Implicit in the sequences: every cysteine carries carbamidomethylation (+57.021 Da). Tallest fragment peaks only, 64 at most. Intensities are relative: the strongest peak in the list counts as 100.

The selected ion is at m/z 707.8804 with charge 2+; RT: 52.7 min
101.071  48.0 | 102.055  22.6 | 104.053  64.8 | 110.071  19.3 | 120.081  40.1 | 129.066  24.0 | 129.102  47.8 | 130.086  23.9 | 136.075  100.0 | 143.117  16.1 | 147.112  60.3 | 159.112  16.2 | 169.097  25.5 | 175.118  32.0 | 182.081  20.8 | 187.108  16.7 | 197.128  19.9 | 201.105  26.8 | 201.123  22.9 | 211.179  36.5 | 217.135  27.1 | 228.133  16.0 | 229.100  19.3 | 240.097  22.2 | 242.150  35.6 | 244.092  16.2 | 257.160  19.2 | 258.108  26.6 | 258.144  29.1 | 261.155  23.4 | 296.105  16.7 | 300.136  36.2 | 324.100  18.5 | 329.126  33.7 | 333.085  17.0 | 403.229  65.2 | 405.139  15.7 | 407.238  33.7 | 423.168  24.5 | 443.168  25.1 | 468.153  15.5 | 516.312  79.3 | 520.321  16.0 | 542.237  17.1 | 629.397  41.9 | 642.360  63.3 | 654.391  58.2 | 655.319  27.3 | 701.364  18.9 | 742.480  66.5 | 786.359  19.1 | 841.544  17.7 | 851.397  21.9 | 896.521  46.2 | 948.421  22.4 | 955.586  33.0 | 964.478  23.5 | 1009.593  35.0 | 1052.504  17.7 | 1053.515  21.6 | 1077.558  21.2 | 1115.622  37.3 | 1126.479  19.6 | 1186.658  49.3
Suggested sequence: MPACNVLILGAQK - high, 99%
PTMs: only the fixed ones
Precursor mass error: -0.7 ppm
Order not fixed by the main ion series: G10-Q12
Marked peaks:
101.071  48.0 = Imm-Q | 102.055  22.6 = unknown | 104.053  64.8 = Imm-M | 110.071  19.3 = unknown | 120.081  40.1 = unknown | 129.066  24.0 = unknown | 129.102  47.8 = y1-H2O | 130.086  23.9 = y1-NH3 | 136.075  100.0 = unknown | 143.117  16.1 = unknown | 147.112  60.3 = y1 | 159.112  16.2 = unknown | 169.097  25.5 = unknown | 175.118  32.0 = unknown | 182.081  20.8 = unknown | 187.108  16.7 = unknown | 197.128  19.9 = unknown | 201.105  26.8 = a2 | 201.123  22.9 = unknown | 211.179  36.5 = unknown | 217.135  27.1 = unknown | 228.133  16.0 = unknown | 229.100  19.3 = b2 | 240.097  22.2 = unknown | 242.150  35.6 = int(LGA) | 244.092  16.2 = unknown | 257.160  19.2 = y2-H2O | 258.108  26.6 = unknown | 258.144  29.1 = y2-NH3 | 261.155  23.4 = unknown | 296.105  16.7 = unknown | 300.136  36.2 = b3 | 324.100  18.5 = unknown | 329.126  33.7 = int(PAC) | 333.085  17.0 = unknown | 403.229  65.2 = y4 | 405.139  15.7 = unknown | 407.238  33.7 = unknown | 423.168  24.5 = unknown | 443.168  25.1 = int(PACN) | 468.153  15.5 = unknown | 516.312  79.3 = y5 | 520.321  16.0 = unknown | 542.237  17.1 = int(PACNV) | 629.397  41.9 = y6 | 642.360  63.3 = y12(2+) | 654.391  58.2 = unknown | 655.319  27.3 = int(PACNVL) | 701.364  18.9 = unknown | 742.480  66.5 = y7 | 786.359  19.1 = b7 | 841.544  17.7 = y8 | 851.397  21.9 = unknown | 896.521  46.2 = unknown | 948.421  22.4 = unknown | 955.586  33.0 = y9 | 964.478  23.5 = unknown | 1009.593  35.0 = unknown | 1052.504  17.7 = unknown | 1053.515  21.6 = unknown | 1077.558  21.2 = unknown | 1115.622  37.3 = y10 | 1126.479  19.6 = unknown | 1186.658  49.3 = y11

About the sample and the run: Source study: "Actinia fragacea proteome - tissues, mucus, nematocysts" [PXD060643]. The material is from Actinia fragacea. Recorded for this sample: material: nematocysts; extract: SDT buffer protein extract, trypsin digest. The proteins were cleaved with trypsin. What were the spectra measured on? Q Exactive HF.